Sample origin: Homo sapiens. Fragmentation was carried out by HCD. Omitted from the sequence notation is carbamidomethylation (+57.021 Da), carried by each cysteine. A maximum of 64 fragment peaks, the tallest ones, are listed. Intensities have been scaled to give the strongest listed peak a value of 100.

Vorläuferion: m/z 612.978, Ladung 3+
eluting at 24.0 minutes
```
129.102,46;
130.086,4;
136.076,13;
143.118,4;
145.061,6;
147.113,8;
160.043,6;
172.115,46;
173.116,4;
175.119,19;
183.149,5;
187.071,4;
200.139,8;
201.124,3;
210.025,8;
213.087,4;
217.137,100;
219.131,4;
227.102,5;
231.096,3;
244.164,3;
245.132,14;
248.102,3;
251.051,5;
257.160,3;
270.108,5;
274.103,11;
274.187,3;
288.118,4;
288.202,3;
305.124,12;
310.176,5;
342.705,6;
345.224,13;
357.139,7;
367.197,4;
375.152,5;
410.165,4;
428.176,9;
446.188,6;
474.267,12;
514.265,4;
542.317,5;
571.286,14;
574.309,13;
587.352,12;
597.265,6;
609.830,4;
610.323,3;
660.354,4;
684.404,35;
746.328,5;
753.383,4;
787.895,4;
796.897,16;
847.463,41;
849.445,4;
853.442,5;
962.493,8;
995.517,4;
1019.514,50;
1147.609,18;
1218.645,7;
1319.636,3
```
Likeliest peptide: MLSGETAKGDYPLEAVR (prob. 99%)
Modifications: none
Elemental formula: C79H129N21O27S
Intensity explained: 65%
Backbone bonds with an ion: 15 of 16
Source protein: Pyruvate kinase PKM (PKM, P14618)
Organism: Homo sapiens
Observed mass: 1835.912 Da
Peak labels:
- 136.076: imm. Y
- 145.061: int SG
- 173.116: y3 2+
- 175.119: y1
- 187.071: int GE
- 200.139: int AK
- 201.124: int LS
- 213.087: int ET-H2O
- 217.137: a2
- 231.096: int ET
- 245.132: b2
- 257.160: y2-NH3
- 270.108: int GET-H2O
- 274.103: int SGE
- 274.187: y2
- 288.118: int GET
- 342.705: y6 2+
- 345.224: y3
- 375.152: int SGET
- 474.267: y4
- 574.309: y10 2+
- 587.352: y5
- 609.830: y11 2+
- 660.354: y12 2+
- 684.404: y6
- 753.383: y14 2+
- 787.895: y15-H2O 2+
- 796.897: y15 2+
- 847.463: y7
- 853.442: y16 2+
- 962.493: y8
- 1019.514: y9
- 1147.609: y10
- 1218.645: y11